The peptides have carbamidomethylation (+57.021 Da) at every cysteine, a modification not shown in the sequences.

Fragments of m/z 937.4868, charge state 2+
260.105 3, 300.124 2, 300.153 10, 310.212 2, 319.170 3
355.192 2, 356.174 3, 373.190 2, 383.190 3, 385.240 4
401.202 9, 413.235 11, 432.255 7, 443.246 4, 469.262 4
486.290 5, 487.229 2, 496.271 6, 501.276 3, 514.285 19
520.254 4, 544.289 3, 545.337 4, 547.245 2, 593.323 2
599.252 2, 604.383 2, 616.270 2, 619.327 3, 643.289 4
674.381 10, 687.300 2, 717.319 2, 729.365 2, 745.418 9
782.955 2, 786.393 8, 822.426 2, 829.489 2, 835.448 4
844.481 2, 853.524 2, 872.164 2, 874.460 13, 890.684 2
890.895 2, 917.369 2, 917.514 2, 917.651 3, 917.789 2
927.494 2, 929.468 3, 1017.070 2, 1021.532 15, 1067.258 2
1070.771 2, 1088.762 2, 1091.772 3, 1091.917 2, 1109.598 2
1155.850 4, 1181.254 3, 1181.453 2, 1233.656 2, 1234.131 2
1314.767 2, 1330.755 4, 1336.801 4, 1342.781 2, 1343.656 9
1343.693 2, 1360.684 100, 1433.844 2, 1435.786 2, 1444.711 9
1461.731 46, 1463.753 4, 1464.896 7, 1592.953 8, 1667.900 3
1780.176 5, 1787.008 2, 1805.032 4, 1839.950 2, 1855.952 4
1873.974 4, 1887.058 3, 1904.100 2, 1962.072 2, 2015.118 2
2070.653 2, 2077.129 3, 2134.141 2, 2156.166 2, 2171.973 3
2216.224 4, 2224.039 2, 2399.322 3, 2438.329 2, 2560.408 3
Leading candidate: ADIITPNQFEAELLSGR
P(correct): 0.99
Competing matches: none in contention
Modified residues: none; Error: +0.5 ppm; Intensity explained: 56%; Bonds covered: 10 of 16; Protein: Pyridoxal kinase (Pdxk, Q8K183); Observed mass: 1872.959 Da; Specificity: one end was not made by the enzyme
Labelled peaks: b3 = 300.153, y3 = 319.170, a4 = 385.240, b4 = 413.235, y4 = 432.255, internal DIIT = 443.246, a5 = 486.290, internal PNQF = 487.229, b5-H2O = 496.271, b5 = 514.285, y5 = 545.337, b6-H2O = 593.323, internal PNQFE = 616.270, y6 = 674.381, y7 = 745.418, y8 = 874.460, y9 = 1021.532, y12-NH3 = 1343.656, y12 = 1360.684, y13-NH3 = 1444.711, y13 = 1461.731

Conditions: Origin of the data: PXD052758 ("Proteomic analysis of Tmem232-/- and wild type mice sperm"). Sampled organism(s): Mus musculus. The proteins had been digested by trypsin. What were the spectra measured on? timsTOF Pro. Note that fragments of known charge are reported as if singly charged.